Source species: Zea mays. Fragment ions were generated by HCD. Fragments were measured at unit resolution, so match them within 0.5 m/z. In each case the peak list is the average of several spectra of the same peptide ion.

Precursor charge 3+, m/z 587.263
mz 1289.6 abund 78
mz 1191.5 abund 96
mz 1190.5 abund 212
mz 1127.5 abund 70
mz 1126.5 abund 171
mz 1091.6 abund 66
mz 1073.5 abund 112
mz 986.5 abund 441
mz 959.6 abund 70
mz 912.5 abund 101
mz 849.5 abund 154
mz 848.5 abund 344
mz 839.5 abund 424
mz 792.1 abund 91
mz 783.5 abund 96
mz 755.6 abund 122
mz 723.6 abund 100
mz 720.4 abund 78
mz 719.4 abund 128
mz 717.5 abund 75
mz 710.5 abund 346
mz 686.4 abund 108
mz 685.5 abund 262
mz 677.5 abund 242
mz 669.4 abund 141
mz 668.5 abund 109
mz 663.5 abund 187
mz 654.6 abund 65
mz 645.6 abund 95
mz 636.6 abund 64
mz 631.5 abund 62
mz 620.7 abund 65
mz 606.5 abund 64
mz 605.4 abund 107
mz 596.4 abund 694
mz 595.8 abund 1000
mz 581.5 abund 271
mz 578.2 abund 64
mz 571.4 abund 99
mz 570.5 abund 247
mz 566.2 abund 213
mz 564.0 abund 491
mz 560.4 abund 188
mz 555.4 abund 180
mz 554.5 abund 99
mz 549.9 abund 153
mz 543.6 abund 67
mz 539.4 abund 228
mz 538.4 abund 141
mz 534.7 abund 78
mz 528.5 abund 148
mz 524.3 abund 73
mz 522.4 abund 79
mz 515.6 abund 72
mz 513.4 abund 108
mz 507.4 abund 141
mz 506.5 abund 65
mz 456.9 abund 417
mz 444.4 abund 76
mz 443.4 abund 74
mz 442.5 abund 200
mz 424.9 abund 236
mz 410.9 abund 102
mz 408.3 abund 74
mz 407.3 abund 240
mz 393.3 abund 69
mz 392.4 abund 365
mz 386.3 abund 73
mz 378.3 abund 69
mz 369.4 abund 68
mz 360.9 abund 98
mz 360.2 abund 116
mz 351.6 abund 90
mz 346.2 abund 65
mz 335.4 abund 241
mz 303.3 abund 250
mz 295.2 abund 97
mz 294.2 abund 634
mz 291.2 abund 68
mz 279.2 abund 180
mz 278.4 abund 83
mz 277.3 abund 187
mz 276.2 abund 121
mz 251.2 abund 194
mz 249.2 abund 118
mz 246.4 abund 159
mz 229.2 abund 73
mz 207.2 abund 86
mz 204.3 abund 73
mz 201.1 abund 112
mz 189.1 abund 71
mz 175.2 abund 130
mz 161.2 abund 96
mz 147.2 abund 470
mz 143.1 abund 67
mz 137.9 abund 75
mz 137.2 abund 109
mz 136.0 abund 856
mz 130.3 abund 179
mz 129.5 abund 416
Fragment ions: y1 +K = 147.2 | y2 +F = 294.2 | y4 +YL = 570.5 | y5 +D = 685.5 | y6 +Y = 848.5 | y6 2+ = 424.9 | y8 +NE = 1091.6 | y11 2+ +RM(+15.99)D = 755.6 | y12 3+ +H = 549.9 | b2 +(+42.01)-AH = 251.2 | b5 +RM(+15.99)D = 669.4 | b5 2+ = 335.4 | b6 +N = 783.5 | b6 2+ = 392.4 | b7 +E = 912.5 | b7 2+ = 456.9 | b8 2+ +Y = 538.4 | b9 +D = 1190.5 | b9 2+ = 595.8 | y2-H2O = 276.2 | y7-H2O = 959.6 | y8-H2O = 1073.5 | y3 or b3 = 407.3 | y10 2+ or b10 2+ = 677.5 | precursor-H2O 3+ = 581.5 | imm(Y) = 136.0 | y4 iso1 = 571.4 | y5 iso1 = 686.4 | y6 iso1 = 849.5 | b9 iso1 = 1191.5
Rank 1: (+42.01)-AHRM(+15.99)DNEYDYLFK (firm, 99%)
Modifications: acetylation on the N-terminus and oxidation on M4
Theoretical neutral mass: 1758.7672 Da
Matched intensity: 45%
Bonds covered: 9 of 12